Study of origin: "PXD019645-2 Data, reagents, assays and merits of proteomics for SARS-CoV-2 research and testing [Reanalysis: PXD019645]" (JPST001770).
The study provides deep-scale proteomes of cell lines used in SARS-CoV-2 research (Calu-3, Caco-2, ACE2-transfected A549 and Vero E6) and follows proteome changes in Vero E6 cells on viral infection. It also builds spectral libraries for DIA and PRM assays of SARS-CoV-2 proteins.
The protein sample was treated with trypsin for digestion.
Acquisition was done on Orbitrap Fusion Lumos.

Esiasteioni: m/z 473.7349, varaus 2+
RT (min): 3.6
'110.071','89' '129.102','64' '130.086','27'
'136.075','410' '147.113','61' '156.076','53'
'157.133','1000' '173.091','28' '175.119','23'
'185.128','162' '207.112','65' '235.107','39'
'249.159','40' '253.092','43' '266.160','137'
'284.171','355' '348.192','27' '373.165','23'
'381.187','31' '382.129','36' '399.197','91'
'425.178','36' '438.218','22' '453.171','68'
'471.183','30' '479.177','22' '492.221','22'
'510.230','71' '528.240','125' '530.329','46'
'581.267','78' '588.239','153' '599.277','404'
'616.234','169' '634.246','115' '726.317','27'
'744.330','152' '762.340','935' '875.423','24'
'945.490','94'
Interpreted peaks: 110.071 is Imm-H; 129.102 is y1-H2O; 130.086 is y1-NH3; 136.075 is Imm-Y; 147.113 is y1; 157.133 is a2; 185.128 is b2; 207.112 is int. YA-CO; 235.107 is int. YA; 253.092 is int. DH; 266.160 is y2-H2O; 284.171 is y2; 348.192 is b3; 381.187 is y3-H2O; 399.197 is y3; 438.218 is y7 2+; 453.171 is int. AEDH; 479.177 is int. YAED; 510.230 is y4-H2O; 528.240 is y4; 581.267 is y5-H2O; 599.277 is y5; 744.330 is y6-H2O; 762.340 is y6; 875.423 is y7
Proposed peptide: AIYAEDHK
Posterior probability: 99%
Alternative assignments: nothing close
Modified residues: none
Monoisotopic mass: 945.4556 Da
Precursor error: -0.4 ppm
Intensity explained: 83%
Bonds covered: 7 of 7
Measured neutral mass: 945.455 Da
Order taken from the database: none